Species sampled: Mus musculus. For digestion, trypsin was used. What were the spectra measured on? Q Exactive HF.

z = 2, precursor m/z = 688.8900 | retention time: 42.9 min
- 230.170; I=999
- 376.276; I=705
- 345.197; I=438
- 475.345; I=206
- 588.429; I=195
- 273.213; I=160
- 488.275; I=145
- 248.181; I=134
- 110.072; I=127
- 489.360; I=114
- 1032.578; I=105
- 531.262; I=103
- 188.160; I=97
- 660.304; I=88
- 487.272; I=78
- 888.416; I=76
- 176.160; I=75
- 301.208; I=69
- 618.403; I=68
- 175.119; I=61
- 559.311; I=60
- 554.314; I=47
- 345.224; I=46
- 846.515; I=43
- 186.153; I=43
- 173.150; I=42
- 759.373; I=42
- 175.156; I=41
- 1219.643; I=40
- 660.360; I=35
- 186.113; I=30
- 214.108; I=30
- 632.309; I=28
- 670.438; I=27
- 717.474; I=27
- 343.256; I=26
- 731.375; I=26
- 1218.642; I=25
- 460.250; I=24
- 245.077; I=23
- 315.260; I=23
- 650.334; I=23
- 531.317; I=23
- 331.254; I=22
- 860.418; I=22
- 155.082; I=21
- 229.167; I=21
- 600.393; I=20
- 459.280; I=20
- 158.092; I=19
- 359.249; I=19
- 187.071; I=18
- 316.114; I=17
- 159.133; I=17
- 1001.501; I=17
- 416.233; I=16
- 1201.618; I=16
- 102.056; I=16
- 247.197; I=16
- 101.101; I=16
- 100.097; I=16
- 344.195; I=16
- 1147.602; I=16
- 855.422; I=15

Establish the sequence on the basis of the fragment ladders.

Neutral mass 1375.765 Da (precursor m/z 688.8900, 2+).

Take water plus a proton (19.018) as the start and read the y series from the C-terminus:
y1 376.276: +357.258 = K(+229.16)
y2 489.360: +113.084 = L/I
y3 618.403: +129.043 = E
y4 717.474: +99.071 = V
y5 846.515: +129.041 = E
y? 1032.578: +186.063 = possibly W, or A + D, or E + G (order not shown)
Taking the last y ion from MH+ leaves 344.19 = a gap consistent with D, after taking off the terminal +229.16

b series from the N-terminal end, starting value H+ (1.007):
b1 345.197: +344.190 = a gap consistent with D, after taking off the terminal +229.16
b2 416.233: +71.036 = A
b3 531.262: +115.029 = D
b4 660.304: +129.042 = E
b5 759.373: +99.069 = V
b6 888.416: +129.043 = E
b7 1001.501: +113.085 = L/I
Mass difference, last b ion to MH+ minus H2O: 357.26 = K(+229.16)

Result: {344.190}ADEVELK[TMT6plex], incomplete where a mass is shown. Read L as L or I.

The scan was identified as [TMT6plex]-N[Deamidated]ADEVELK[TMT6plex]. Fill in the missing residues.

[TMT6plex]-N[Deamidated] weighs 344.190, for the gap of 344.190.
Calculated mass 1375.760 Da; observed 1375.765 Da.

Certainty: 99%
Peak annotations:
| m/z | ion |
|---|---|
| 230.170 | intact tag |
| 376.276 | y1 |
| 345.197 | b1 |
| 489.360 | y2 |
| 1032.578 | y7 |
| 531.262 | b3 |
| 660.304 | b4 |
| 888.416 | b6 |
| 618.403 | y3 |
| 846.515 | y5 |
| 759.373 | b5 |
| 632.309 | a4 |
| 717.474 | y4 |
| 731.375 | a5 |
| 860.418 | a6 |
| 600.393 | y3-H2O |
| 359.249 | y1-NH3 |
| 316.114 | int(ADE) |
| 1001.501 | b7 |
| 416.233 | b2 |
| 102.056 | imm E |